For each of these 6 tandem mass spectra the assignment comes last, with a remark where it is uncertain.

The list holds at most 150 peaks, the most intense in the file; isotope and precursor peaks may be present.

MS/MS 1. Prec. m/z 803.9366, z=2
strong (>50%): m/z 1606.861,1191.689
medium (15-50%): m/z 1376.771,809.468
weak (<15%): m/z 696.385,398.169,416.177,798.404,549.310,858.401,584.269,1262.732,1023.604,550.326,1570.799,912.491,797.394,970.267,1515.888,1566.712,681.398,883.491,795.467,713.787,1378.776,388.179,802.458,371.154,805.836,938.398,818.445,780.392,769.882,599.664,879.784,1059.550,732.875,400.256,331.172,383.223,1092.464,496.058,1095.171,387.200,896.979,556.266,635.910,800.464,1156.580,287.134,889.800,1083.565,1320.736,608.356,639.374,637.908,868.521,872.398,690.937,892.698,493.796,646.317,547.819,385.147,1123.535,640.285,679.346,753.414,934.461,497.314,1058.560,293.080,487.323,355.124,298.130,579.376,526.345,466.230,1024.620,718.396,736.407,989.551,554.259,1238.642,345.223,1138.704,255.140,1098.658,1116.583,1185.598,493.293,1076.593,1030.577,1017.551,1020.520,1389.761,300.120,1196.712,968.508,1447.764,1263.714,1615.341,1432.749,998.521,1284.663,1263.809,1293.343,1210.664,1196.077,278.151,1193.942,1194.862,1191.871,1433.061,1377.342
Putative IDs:
#1 TEGGAPAK(hib)LFGFVAR, probability 0.90
PTMs: hydroxyisobutyrylation on K8
Intensity explained: 71%
Cleavages seen: 11 of 14
Protein: Tensin-1 (Tns1, E9Q0S6)
Organism: Mus musculus
Identified fragments: 1606.861 [precursor+]; 1191.689 [y10+]; 1376.771 [y13+]; 809.468 [y7+]; 696.385 [y6+]; 398.169 [b5-H2O+]; 416.177 [b5+]; 798.404 [b8+]; 549.310 [y5+]; 584.269 [b7+]; 1262.732 [y11+]; 1023.604 [y8+]; 780.392 [b8-H2O+]; 547.819 [y9++]; 753.414 [y14++]; 1058.560 [b10+]; 345.223 [y3+]; 1432.749 [b14+]

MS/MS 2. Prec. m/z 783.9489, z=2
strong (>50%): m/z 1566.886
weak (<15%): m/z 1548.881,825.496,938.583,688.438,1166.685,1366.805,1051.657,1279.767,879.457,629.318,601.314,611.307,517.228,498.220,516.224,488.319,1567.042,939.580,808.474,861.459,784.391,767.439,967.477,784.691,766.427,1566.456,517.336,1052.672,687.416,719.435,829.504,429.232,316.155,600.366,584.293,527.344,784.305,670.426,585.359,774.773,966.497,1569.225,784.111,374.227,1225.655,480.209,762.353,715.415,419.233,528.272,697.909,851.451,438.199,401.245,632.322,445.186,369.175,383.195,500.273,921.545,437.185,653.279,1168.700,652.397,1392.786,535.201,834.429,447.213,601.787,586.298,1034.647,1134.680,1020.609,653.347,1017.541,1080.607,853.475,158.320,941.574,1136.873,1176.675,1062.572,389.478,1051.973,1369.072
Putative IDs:
#1 EASIDILHSIVK(hib)R, probability 0.80
#2 other, probability 0.20
Identified fragments: 1566.886 [precursor+]; 825.496 [y6+]; 938.583 [y7+]; 688.438 [y5+]; 1166.685 [y9+]; 1366.805 [y11+]; 1051.657 [y8+]; 1279.767 [y10+]; 879.457 [b8+]; 629.318 [b6+]; 611.307 [b6-H2O+]; 498.220 [b5-H2O+]; 516.224 [b5+]; 488.319 [y3+]; 939.580 [y7+ isotope]; 808.474 [y6-NH3+]; 861.459 [b8-H2O+]; 517.336 [y8-H2O++]; 719.435 [y12++]; 670.426 [y5-H2O+]; 966.497 [b9+]; 383.195 [b4-H2O+]; 921.545 [y7-NH3+]; 1392.786 [b12+]; 1034.647 [y8-NH3+]

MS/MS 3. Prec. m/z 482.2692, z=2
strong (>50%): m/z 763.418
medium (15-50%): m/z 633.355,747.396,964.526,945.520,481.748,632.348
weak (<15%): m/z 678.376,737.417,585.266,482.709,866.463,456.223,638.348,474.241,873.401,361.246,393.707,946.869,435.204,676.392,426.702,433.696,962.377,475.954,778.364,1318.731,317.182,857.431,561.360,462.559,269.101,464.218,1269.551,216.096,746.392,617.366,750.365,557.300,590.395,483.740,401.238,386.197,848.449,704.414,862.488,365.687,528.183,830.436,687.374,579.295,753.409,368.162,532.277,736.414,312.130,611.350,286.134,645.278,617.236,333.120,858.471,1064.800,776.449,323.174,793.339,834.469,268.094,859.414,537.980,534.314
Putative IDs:
#1 TVSDSIK(hib)K, probability 0.60
#2 TVSDSIKK(hib), probability 0.30
These differ only in where the modification sits.
Protein: Talin-1 (Tln1, P26039)
Organism: Mus musculus
Identified fragments, taking the likeliest candidate: 763.418 [y6+]; 361.246 [y2+]; 676.392 [y5+]; 561.360 [y4+]; 746.392 [y6-NH3+]; 862.488 [y7+]

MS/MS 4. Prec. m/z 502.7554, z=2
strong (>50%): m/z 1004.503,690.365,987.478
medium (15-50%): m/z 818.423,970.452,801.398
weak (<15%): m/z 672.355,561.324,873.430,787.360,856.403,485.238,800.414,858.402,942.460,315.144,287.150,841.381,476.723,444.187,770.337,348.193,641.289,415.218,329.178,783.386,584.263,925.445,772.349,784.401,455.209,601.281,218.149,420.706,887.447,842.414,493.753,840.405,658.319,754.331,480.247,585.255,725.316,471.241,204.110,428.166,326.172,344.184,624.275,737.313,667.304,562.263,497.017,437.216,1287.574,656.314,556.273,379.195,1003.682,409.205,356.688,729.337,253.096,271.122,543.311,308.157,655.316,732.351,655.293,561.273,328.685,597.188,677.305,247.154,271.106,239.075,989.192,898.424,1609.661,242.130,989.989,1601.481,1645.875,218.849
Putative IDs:
#1 WQEK(hib)EAK, probability 0.85
#2 other, probability 0.15
PTMs: hydroxyisobutyrylation on K4
Intensity explained: 65%
Cleavages seen: 6 of 6
Protein: Indolethylamine N-methyltransferase (Inmt, P40936)
Organism: Mus musculus
Identified fragments: 1004.503 [precursor+]; 690.365 [y5+]; 818.423 [y6+]; 801.398 [y6-NH3+]; 672.355 [y5-H2O+]; 561.324 [y4+]; 787.360 [b5+]; 800.414 [y6-H2O+]; 858.402 [b6+]; 315.144 [b2+]; 287.150 [a2+]; 444.187 [b3+]; 770.337 [b5-NH3+]; 641.289 [b4-NH3+]; 415.218 [internal K(hib)EA]; 329.178 [y3-H2O+]; 601.281 [internal QEK(hib)E]; 218.149 [y2+]; 493.753 [precursor-H2O++]; 658.319 [b4+]; 326.172 [internal EK(hib)-H2O]; 344.184 [internal EK(hib)]; 543.311 [y4-H2O+]

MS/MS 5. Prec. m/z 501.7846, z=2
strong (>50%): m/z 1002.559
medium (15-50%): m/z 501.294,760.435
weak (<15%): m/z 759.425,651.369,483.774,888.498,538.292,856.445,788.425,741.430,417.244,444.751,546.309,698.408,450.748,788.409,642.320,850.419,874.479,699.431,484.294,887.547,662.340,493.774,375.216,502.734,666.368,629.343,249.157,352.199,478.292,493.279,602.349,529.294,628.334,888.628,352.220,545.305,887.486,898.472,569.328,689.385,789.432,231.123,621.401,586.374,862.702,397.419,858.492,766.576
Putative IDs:
#1 K(hib)HIYIDK, probability 0.40
#2 other, probability 0.60
Identified fragments: 1002.559 [precursor+]; 651.369 [y5+]; 538.292 [y4+]; 856.445 [b6+]; 788.425 [y6+]; 741.430 [b5+]; 375.216 [y3+]; 352.199 [b2+]; 493.279 [precursor-NH3++]; 628.334 [b4+]; 789.432 [y6+ isotope]

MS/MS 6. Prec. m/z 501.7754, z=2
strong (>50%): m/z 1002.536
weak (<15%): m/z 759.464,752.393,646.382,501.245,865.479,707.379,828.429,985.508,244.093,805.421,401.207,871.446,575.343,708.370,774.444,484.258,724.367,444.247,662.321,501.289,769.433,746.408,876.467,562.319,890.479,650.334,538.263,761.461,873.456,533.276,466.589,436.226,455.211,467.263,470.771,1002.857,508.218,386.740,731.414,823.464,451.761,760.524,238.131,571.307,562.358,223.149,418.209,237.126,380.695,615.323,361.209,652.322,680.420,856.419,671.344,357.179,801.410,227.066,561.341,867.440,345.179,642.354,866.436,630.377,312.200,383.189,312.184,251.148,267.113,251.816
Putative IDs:
#1 DQIAK(hib)DVK, probability 0.25
#2 DQIAKDVK(hib), probability 0.15
#3 other, probability 0.60
These differ only in where the modification sits.
Identified fragments, taking the likeliest candidate: 759.464 [y6+]; 646.382 [y5+]; 244.093 [b2+]; 575.343 [y4+]; 361.209 [y3+]; 357.179 [b3+]; 227.066 [b2-NH3+]; 642.354 [b5+]

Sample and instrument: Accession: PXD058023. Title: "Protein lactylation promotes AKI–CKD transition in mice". Sample: Mus musculus. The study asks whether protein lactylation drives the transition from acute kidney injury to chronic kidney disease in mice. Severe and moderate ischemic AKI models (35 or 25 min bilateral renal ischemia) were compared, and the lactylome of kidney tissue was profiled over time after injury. The digestion used trypsin. The instrument used was timsTOF Pro. Where isotope peaks gave a fragment's charge, it was converted to its singly charged m/z.